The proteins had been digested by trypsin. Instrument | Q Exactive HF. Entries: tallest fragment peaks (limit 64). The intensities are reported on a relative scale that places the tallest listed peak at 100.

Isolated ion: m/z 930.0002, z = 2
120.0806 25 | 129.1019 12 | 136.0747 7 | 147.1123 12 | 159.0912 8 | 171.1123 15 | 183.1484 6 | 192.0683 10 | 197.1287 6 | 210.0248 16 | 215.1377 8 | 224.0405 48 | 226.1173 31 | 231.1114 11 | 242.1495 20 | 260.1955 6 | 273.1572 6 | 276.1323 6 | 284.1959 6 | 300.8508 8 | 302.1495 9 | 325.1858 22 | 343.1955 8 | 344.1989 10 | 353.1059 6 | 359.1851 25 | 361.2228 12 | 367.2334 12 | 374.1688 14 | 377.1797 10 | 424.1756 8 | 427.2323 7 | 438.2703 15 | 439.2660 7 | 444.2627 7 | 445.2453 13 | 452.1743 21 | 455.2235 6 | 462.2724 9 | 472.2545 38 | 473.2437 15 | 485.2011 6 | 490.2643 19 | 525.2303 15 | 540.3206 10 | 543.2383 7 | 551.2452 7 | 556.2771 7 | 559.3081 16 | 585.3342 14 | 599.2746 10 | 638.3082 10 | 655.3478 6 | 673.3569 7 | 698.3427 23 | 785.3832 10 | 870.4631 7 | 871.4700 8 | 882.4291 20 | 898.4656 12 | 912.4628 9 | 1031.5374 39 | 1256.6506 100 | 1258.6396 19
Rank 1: LGAFTLPQPEFVSLPDK [90%]
Modifications: none; Elemental formula: C88H135N19O25; Monoisotopic mass: 1857.9877 Da; Mass error: -1.0 ppm; Bonds covered: 7 of 16; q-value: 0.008; Precursor neutral mass: 1857.986 Da; Residues the ladder does not order: L1-G2, F4-T5, P7-Q8, P9-V12, S13-D16
Ions assigned: 1256.65 y11 | 1031.54 y9 | 472.25 b5-H2O | 120.08 Imm-F | 242.15 b3 | 490.26 b5 | 559.31 y5 | 171.11 b2 | 585.33 b6-H2O | 374.17 internal-PEF | 147.11 y1 | 129.10 y1-H2O | 377.18 internal-GAFT | 462.27 a5 | 673.36 internal-PEFVSL | 276.13 internal-GAF